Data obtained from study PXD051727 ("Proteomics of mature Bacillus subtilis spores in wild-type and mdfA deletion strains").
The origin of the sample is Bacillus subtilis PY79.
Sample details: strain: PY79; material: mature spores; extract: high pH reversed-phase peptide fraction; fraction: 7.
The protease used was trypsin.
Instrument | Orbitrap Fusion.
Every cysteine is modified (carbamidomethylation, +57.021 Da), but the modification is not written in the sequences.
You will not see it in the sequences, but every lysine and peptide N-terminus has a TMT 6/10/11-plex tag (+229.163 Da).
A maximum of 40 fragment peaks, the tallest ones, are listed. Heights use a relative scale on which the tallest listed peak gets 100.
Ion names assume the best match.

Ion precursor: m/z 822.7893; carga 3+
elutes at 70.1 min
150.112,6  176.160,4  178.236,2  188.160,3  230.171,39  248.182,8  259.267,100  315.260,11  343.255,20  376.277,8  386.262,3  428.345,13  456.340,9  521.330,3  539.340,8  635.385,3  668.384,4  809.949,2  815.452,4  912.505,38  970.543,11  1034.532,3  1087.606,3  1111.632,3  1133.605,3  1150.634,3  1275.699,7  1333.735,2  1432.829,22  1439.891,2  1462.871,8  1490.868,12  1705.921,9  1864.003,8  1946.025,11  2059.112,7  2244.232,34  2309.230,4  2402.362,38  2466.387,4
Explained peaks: {"230.17": "whole tag", "315.26": "a1", "343.26": "b1", "376.28": "y1", "428.35": "a2", "456.34": "b2", "521.33": "y2-18", "539.34": "y2", "635.39": "y6^2", "668.38": "y3", "809.95": "y9^2", "815.45": "y4", "912.51": "y5", "970.54": "b8-64", "1133.61": "b9-64", "1432.83": "y7", "1490.87": "b10-64", "1705.92": "y10", "1864.00": "y12"}
Candidates, best first: {"LIM[Oxidation]GTSADYKPFEYK": "secure, 99%"}
PTMs: oxidation on M3
Chemical formula: C106[13C]12H183N20[15N]3O31S
Calculated monoisotopic mass: 2465.3485 Da
Cleavages seen: 12 of 14
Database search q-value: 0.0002
Protein match: Arginine-binding extracellular protein ArtP (artP, P54535)
Residues: 34-48
Order not fixed by the main ion series: G4-T5, A7-D8